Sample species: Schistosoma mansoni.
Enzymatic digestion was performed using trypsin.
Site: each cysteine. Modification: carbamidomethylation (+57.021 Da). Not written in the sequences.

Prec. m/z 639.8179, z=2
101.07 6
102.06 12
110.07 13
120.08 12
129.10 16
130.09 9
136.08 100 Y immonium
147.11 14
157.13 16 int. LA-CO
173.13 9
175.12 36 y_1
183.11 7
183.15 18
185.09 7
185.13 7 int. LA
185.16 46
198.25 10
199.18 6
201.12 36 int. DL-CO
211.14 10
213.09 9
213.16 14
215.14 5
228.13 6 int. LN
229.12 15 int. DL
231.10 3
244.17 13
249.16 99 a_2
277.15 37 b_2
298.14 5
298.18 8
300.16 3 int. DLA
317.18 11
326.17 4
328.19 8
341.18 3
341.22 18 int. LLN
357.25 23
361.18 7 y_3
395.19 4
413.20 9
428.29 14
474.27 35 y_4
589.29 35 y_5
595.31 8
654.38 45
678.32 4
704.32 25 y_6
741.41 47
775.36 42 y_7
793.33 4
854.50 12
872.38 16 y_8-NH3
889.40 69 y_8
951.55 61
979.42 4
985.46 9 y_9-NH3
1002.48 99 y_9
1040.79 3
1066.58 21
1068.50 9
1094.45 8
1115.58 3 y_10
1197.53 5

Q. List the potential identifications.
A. YLLNADDLADR [firm, 99%]
Probably co-isolated: IVDPLSPEAPIK (2+), giving y_1 = 147.11, b_2 = 213.16, b_3 = 328.19, y_3 = 357.25, y_4 = 428.29, y_6 = 654.38, y_7 = 741.41, y_8 = 854.50, y_9 = 951.55, y_10 = 1066.58